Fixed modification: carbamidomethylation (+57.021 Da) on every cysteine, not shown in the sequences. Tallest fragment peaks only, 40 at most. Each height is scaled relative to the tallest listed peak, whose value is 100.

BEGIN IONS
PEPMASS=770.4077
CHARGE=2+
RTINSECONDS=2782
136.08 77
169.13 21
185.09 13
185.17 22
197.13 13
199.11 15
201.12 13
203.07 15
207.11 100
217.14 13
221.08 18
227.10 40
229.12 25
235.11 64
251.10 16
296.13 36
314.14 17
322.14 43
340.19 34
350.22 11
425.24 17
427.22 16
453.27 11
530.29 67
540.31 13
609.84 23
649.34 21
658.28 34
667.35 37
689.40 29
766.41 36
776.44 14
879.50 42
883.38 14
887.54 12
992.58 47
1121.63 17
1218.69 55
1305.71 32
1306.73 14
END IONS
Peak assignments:
mz,ion
221.08,y2
530.29,y5
667.35,y6
766.41,y7
879.50,y8
992.58,y9
1121.63,y10
1218.69,y11
609.84,y11^2+
1305.71,y12
235.11,b2
322.14,b3
203.07,y2-H2O
649.34,y6-H2O
207.11,a2
169.13,int PV-CO
185.09,int SP
197.13,int PV
199.11,int PE-CO
201.12,int LD-CO
227.10,int PE
229.12,int LD
251.10,int YS
296.13,int SPE-H2O
314.14,int SPE
340.19,int PEL
350.22,int IVH
427.22,int SPEL
453.27,int PELI
689.40,int PELIVH
136.08,immonium Y
Candidates:
1) AYSPELIVHPVLDS [0.99]
Modified residues: none; Explained intensity: 87%; Source protein: ATP-dependent (S)-NAD(P)H-hydrate dehydratase (NAXD, Q8IW45); Taxon: Homo sapiens; Measured neutral mass: 1538.801 Da; Residues the ladder does not order: A1-Y2, P10-L12, D13-S14

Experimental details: The material is from Homo sapiens. Fragmentation was done with HCD.